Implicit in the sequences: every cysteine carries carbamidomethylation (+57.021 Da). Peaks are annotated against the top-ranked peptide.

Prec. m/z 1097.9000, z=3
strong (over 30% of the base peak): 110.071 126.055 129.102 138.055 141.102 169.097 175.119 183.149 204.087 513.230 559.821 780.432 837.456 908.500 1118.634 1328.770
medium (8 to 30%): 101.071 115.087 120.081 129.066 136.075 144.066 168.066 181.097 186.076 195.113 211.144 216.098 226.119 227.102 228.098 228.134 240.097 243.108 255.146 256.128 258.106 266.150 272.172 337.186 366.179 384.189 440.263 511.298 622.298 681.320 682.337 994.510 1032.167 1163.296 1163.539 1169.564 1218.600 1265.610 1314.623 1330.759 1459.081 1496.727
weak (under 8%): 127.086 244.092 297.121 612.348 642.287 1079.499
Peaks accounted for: 1118.63 y12, 1328.77 y14, 837.46 y9, 908.50 y10, 513.23 internal PASQE, 175.12 y1, 780.43 y8, 559.82 y12^2, 440.26 y4, 266.15 internal PAP, 337.19 internal APAP, 511.30 y5, 272.17 y2, 101.07 imm. Q, 226.12 internal GAP, 243.11 internal GQG, 256.13 internal PAS, 384.19 internal PASQ, 255.15 y2-NH3, 228.10 b3-H2O, 612.35 y6, 642.29 b8-H2O
Ranking:
* SSASQAGAAAGQGAPAPAPASQEPLPIAGPATAPAPR 0.90
Chemical formula: C141H227N43O48
Share of listed intensity explained: 46%
Bonds covered: 10 of 36
Protein's organism: Homo sapiens
Precursor neutral mass: 3290.678 Da
Order taken from the database: S1-E23, P24-L25, P26-I27, P30-A31, P34-A35

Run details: This sample is of Homo sapiens origin. Recorded for this sample: material: peripheral blood mononuclear cells; treatment: inflammatory stimulation; extract: nuclear proteins; method: Q Exactive LC-MS/MS. The protease used was trypsin. Fragmentation by HCD.